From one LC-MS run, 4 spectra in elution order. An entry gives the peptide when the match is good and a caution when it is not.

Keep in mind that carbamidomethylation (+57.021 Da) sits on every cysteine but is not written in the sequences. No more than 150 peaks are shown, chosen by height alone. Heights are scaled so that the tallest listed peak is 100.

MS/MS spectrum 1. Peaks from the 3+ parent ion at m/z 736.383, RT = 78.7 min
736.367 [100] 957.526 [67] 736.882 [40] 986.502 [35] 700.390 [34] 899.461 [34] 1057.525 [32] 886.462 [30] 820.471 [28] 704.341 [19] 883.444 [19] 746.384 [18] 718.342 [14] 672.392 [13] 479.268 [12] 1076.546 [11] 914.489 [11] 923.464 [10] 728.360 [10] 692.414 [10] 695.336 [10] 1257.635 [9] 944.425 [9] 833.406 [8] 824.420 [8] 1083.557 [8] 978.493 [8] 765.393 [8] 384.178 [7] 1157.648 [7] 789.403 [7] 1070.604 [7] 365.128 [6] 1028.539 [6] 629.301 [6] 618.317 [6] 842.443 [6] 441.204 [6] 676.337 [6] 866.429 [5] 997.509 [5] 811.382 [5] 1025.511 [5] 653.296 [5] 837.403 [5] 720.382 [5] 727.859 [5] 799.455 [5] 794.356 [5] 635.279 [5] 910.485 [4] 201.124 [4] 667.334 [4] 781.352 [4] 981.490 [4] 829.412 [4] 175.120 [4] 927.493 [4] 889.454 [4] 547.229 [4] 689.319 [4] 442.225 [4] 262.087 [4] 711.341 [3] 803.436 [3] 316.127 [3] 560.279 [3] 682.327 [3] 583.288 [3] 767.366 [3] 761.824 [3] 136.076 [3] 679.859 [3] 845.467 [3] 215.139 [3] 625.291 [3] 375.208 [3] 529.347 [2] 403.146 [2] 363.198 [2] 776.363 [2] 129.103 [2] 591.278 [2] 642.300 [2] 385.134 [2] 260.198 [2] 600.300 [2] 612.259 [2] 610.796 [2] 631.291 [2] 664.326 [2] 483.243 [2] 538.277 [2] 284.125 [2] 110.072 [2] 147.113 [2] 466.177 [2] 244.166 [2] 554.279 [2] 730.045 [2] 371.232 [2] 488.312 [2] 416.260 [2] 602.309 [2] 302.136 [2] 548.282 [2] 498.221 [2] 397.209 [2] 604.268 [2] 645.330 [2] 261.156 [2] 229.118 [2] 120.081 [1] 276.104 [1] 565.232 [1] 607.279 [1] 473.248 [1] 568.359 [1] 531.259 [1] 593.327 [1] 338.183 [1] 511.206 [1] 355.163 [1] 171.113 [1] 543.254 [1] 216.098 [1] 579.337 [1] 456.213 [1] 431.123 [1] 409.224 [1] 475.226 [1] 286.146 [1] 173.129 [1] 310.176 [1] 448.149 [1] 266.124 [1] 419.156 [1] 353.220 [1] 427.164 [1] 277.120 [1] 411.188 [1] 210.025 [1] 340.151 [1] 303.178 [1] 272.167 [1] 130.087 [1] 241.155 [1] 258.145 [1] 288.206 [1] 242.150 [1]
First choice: none found
Precursor neutral mass: 2206.127 Da

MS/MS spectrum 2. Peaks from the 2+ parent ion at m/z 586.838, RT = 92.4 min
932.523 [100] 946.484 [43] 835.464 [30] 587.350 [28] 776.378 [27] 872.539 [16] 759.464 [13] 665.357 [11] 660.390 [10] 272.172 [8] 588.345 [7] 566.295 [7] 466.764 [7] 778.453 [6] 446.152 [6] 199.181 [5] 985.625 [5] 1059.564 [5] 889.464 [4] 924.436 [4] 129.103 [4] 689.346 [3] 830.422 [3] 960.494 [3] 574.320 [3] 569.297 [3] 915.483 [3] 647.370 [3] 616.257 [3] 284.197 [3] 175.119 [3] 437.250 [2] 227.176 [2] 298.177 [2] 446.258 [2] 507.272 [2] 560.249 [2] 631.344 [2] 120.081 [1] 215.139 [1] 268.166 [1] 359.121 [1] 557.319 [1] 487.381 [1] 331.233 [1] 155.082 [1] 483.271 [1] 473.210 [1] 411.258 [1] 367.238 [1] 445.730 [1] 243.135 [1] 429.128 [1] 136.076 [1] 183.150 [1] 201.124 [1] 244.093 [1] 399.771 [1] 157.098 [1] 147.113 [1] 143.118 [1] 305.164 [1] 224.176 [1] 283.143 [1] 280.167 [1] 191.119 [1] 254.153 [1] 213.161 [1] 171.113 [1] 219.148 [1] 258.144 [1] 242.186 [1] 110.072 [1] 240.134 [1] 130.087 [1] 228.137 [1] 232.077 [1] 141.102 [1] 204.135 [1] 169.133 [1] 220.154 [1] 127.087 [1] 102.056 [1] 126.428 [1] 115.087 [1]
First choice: LLGISDQDIAK, probability 0.90
PTMs: none | Bond coverage: 9 of 10 | Precursor neutral mass: 1171.661 Da
Peak labels: 147.113 y1, 331.233 y3, 446.258 y4, 574.320 y5, 689.346 y6, 776.378 y7, 889.464 y8, 946.484 y9, 1059.564 y10, 227.176 b2, 284.197 b3, 129.103 y1-H2O, 130.087 y1-NH3, 201.124 y2-NH3, 199.181 a2, 240.134 int(GIS-H2O), 258.144 int(GIS), 359.121 int(DQD), 446.152 int(SDQD)

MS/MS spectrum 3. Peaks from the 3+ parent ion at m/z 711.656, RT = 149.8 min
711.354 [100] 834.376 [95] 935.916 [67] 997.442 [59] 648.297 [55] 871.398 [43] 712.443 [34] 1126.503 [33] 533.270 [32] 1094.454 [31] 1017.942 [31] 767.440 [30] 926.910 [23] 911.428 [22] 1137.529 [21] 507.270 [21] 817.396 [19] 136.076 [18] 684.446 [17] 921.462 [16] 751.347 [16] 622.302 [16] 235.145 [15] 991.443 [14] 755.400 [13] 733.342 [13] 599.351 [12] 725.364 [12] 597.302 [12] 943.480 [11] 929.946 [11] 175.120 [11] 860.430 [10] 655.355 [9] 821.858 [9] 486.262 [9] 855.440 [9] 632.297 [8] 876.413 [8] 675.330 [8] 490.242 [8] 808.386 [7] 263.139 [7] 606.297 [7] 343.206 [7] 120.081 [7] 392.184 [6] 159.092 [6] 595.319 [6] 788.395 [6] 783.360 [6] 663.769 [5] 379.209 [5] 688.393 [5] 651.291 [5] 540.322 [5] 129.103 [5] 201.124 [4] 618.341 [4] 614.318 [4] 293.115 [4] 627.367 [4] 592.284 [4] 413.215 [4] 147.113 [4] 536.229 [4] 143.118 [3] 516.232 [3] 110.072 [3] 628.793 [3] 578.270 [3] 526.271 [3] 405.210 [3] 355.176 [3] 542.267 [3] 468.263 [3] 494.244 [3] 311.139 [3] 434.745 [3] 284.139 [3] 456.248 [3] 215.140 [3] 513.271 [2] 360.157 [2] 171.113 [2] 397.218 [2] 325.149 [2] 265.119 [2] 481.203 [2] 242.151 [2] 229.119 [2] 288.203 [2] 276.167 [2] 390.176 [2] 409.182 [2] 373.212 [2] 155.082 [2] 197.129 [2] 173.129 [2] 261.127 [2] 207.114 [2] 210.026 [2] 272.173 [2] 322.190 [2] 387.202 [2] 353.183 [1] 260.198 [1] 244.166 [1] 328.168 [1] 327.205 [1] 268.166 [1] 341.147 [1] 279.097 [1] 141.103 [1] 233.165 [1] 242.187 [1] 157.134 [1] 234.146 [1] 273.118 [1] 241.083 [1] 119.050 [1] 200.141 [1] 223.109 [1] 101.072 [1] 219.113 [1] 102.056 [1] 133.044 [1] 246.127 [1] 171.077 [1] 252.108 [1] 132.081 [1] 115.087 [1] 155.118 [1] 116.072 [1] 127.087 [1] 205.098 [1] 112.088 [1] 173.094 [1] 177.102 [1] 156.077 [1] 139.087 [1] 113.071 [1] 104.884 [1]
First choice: VYEVNLADLNNDEDQGFR, carrying a sodium ion in place of a proton (+21.982 Da) at an undetermined site, probability 0.90
Source protein: Small ribosomal subunit protein eS1 (BN1205_022930, B9PGG2) | Precursor neutral mass: 2131.946 Da
Peak labels: 175.120 y1, 322.190 y2, 379.209 y3, 507.270 y4, 622.302 y5, 751.347 y6, 1094.454 y9, 821.858 y14 2+, 871.398 y15 2+, 935.916 y16 2+, 263.139 b2, 392.184 b3, 490.242 y4-NH3, 733.342 y6-H2O, 663.769 y11-H2O 2+, 926.910 y16-H2O 2+, 235.145 a2, 327.205 int(VNL), 456.248 int(EVNL), 101.072 immonium Q, 102.056 immonium E, 112.088 immonium R-NH3, 120.081 immonium F, 136.076 immonium Y

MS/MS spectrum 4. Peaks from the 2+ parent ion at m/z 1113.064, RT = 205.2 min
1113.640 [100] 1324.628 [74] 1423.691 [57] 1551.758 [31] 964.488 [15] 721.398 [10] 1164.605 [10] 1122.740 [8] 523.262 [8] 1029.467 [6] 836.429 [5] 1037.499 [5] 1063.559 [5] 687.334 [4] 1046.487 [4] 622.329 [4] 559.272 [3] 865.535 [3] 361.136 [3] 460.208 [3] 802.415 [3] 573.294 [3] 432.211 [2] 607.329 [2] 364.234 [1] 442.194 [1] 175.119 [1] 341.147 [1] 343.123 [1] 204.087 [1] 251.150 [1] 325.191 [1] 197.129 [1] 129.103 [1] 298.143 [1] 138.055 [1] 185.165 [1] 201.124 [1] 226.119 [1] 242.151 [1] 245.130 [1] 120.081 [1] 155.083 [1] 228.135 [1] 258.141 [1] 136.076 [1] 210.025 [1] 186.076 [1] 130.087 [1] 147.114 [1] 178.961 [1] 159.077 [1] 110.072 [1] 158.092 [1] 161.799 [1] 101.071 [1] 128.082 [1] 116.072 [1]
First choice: VITGSDVQVCTVQDVVSNFR isolated at M+2, probability 0.99
PTMs: only the fixed ones | Bond coverage: 12 of 19 | Source protein: SPX domain-containing protein (BN1205_105540, B6KW32) | Precursor neutral mass: 2224.113 Da (M+2 peak)
Peak labels: 175.119 y1, 523.262 y4, 622.329 y5, 721.398 y6, 836.429 y7, 964.488 y8, 1063.559 y9, 1164.605 y10, 1324.628 y11, 1423.691 y12, 1551.758 y13, 573.294 b6, 158.092 y1-NH3, 185.165 a2, 159.077 int(TG), 201.124 int(TV), 228.135 int(VQ), 361.136 int(TGSD), 101.071 immonium Q, 120.081 immonium F

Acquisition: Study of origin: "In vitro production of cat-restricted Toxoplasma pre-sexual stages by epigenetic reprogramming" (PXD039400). Species listed for the study: Homo sapiens and Toxoplasma gondii RH. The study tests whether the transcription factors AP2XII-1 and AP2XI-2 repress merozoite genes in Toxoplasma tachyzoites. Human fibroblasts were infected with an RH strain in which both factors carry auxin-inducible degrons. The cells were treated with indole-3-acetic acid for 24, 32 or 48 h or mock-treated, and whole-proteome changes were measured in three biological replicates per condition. Infected human fibroblasts were lysed in cell lysis buffer. Proteins were stacked on a NuPAGE gel and digested in-gel with trypsin. NanoLC-MS/MS used a 200 cm µPAC column, a 360-min gradient and a Q Exactive HF. Conditions of this sample: strain: RH AP2XII-1 mAID / AP2XI-2 mAID; material: infected human foreskin fibroblast cells; genotype: AP2XII-1 and AP2XI-2 conditional double knockdown (auxin-inducible degron); treatment: indole-3-acetic acid (AP2 depletion); time: 48 h; medium: DMEM with 10% fetal bovine serum. The protein sample was treated with trypsin for digestion. The mass spectrometer was Q Exactive HF.